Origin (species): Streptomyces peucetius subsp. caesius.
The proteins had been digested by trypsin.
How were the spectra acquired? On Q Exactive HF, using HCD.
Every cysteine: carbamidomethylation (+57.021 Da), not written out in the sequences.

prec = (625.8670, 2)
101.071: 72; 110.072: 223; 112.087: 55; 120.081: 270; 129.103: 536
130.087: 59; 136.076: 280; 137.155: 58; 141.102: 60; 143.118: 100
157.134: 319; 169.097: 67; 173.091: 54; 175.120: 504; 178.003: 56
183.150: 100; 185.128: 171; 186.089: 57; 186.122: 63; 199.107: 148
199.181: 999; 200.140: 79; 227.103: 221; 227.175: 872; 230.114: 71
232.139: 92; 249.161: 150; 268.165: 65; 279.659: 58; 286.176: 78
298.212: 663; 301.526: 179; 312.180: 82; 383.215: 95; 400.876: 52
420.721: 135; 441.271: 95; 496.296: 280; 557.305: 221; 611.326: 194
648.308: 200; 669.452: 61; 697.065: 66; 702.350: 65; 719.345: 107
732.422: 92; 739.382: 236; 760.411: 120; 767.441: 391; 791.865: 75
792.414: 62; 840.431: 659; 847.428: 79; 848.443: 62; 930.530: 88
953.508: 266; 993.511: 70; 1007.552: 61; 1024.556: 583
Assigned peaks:
199.181: a2
227.175: b2
298.212: b3
840.431: y7
1024.556: y9
175.120: y1
157.134: int. IA-CO
496.296: y4
953.508: y8
739.382: y6
110.072: Imm-H
611.326: y5
185.128: int. IA
420.721: y7^2
383.215: y3
312.180: y2
286.176: int. AIT
101.071: Imm-Q
230.114: int. TQ
268.165: int. AIT-H2O
112.087: Imm-R-NH3
Ranked matches: {"LIAITQDLAHR": "high, 99%"}
Modified residues: none
Elemental formula: C55H95N17O16
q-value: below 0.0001
Observed mass: 1249.719 Da
Order not shown by the fragments: none